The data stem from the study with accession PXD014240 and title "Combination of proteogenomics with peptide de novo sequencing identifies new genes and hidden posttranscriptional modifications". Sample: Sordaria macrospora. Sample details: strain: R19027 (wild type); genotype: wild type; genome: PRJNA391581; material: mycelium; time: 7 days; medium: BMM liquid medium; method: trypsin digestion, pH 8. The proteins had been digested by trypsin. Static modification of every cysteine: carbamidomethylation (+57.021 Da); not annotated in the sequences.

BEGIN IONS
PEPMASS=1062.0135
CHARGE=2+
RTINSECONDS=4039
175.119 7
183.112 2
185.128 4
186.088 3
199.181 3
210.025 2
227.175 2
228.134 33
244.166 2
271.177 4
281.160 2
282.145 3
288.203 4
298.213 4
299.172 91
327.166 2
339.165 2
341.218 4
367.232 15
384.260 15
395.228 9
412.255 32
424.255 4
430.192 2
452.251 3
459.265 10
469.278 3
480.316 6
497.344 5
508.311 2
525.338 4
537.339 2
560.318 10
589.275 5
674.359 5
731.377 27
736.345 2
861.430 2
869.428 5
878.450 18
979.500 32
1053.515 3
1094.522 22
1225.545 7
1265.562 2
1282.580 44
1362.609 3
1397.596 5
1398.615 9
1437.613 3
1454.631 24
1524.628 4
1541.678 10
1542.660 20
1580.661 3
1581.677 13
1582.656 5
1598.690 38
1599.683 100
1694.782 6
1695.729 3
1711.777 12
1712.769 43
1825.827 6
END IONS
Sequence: LNALLGSGDGMDTFGNTGNLR
P(correct): 0.99
Other possibilities: none
Mods: none; Molecular formula: C88H143N27O32S; Precursor mass error: +0.5 ppm; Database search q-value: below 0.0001; Protein: ENTH domain-containing protein (SMACR_03415, A0A8S8ZF98); Position in protein: 468-488; Taxon: Sordaria macrospora; Precursor neutral mass: 2122.012 Da; Stretches of unproven order: L1-N2, G18-N19
Annotation: 299.172 b3 | 1282.580 y12 | 1598.690 y16 | 228.134 b2 | 412.255 b4 | 979.500 y9 | 731.377 y7 | 1454.631 y14 | 1094.522 y10 | 878.450 y8 | 384.260 a4 | 1581.677 y16-NH3 | 1711.777 y17 | 560.318 y5 | 1541.678 y15 | 459.265 y4 | 395.228 b4-NH3 | 175.119 y1 | 1225.545 y11 | 497.344 a5 | 1397.596 y13 | 674.359 y6 | 525.338 b5 | 1524.628 y15-NH3 | 185.128 internal-AL | 271.177 a3 | 298.213 internal-ALL | 288.203 y2 | 1053.515 precursor-NH3++ | 1580.661 y16-H2O | 199.181 internal-LL-CO | 186.088 internal-NA | 1437.613 y14-NH3 | 282.145 b3-NH3 | 508.311 b5-NH3 | 281.160 b3-H2O | 1265.562 y12-NH3 | 227.175 internal-LL | 861.430 y8-NH3